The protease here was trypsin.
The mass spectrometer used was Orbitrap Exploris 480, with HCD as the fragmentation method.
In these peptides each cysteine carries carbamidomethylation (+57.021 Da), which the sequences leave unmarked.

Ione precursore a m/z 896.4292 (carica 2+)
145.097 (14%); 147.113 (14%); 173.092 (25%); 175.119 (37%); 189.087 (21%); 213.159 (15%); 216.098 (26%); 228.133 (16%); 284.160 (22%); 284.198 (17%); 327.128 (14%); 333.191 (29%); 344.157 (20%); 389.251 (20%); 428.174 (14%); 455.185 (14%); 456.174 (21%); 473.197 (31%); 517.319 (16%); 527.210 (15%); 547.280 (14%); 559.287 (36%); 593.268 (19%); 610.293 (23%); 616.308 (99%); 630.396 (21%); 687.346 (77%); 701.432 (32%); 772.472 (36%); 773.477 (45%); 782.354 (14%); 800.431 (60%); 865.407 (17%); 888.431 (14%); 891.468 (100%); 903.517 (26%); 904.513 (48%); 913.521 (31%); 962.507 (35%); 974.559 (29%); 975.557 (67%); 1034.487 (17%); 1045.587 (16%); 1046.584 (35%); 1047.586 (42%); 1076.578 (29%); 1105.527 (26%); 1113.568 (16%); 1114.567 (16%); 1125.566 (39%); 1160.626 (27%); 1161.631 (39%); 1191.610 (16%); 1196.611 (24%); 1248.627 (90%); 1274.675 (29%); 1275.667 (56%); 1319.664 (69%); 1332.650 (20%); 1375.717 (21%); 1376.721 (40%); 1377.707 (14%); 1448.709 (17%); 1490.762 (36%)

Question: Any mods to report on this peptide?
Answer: No, there is none to report.

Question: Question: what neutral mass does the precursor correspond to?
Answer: 1790.844 Da, from (m/z − 1.00728) × 2.

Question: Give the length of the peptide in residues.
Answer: The peptide is 17 residues long.

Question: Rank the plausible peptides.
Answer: ATGNEAGDYLLAGPEWK
Confidence in the match: firm, 99%

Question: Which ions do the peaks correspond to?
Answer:
a2: 145.097
y1: 147.113
b2: 173.092
b4-NH3: 327.128
y2: 333.191
b4: 344.157
b5-H2O: 455.185
b5-NH3: 456.174
b5: 473.197
b6-NH3: 527.210
y4: 559.287
y5: 616.308
y6: 687.346
y7: 800.431
y8: 913.521
y9: 1076.578
y10: 1191.610
y11: 1248.627
y12: 1319.664
y13: 1448.709
Probably mixed in: TSINTNNAAMAALQTLR [z=2] - y1 175.119, b2 189.087, y3 389.251, y5 630.396, y6 701.432, y7 772.472, y10 1045.587